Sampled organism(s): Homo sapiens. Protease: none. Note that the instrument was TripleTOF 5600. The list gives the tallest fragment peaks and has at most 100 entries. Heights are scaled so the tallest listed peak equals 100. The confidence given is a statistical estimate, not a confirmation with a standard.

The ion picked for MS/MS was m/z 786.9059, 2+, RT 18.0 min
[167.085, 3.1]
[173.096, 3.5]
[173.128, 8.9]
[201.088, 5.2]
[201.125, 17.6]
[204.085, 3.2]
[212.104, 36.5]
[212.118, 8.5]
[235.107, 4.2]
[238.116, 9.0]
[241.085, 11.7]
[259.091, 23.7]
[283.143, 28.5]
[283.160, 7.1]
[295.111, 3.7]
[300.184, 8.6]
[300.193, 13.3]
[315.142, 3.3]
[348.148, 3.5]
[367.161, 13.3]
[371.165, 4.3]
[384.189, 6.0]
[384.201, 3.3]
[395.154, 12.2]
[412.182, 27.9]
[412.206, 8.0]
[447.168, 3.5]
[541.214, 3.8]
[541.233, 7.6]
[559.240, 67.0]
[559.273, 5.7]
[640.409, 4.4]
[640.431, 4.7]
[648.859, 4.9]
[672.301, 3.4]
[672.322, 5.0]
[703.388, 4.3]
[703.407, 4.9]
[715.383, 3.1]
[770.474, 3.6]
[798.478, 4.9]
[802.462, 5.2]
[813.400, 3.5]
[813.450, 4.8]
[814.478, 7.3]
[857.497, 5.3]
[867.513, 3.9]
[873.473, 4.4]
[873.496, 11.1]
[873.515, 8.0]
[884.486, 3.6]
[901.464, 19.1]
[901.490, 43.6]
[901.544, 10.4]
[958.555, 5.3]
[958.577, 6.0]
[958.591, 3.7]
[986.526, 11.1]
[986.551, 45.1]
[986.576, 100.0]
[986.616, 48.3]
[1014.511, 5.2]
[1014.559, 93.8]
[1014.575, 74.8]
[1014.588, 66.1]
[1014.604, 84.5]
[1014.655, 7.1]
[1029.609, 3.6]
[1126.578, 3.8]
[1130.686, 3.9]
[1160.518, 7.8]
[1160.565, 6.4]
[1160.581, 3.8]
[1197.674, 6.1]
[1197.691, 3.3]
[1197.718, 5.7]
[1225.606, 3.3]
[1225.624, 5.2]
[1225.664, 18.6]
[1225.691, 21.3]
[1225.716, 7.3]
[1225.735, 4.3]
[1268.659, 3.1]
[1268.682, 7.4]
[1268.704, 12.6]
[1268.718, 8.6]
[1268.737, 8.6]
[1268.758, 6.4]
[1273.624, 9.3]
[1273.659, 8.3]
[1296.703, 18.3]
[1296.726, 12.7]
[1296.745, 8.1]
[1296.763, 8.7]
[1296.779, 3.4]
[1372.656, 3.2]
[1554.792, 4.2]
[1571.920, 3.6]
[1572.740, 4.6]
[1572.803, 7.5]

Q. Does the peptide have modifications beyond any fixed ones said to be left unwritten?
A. No, none to report.

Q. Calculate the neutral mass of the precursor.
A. The expression (m/z − 1.00728) × 2 evaluates to 1571.797 Da.

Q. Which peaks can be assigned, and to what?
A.
a(10) 986.576
b(10) 1014.575
y(5) 559.240
b(9) 901.490
internal PNAE 412.182
y(2)-H2O 259.091
b(12) 1225.664
b(13) 1296.703
b(2) 201.125
b(3) 300.193
a(9) 873.496
y(12) 1273.624
a(2) 173.128
a(13) 1268.718
y(11) 1160.518
y(5)-H2O 541.233
precursor 1572.803
a(12) 1197.674
y(6) 672.322
b(13)^2 648.859
b(8) 798.478
b(6) 640.409

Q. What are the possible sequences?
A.
1. SLVIARGTCIPNAEE, probability 0.99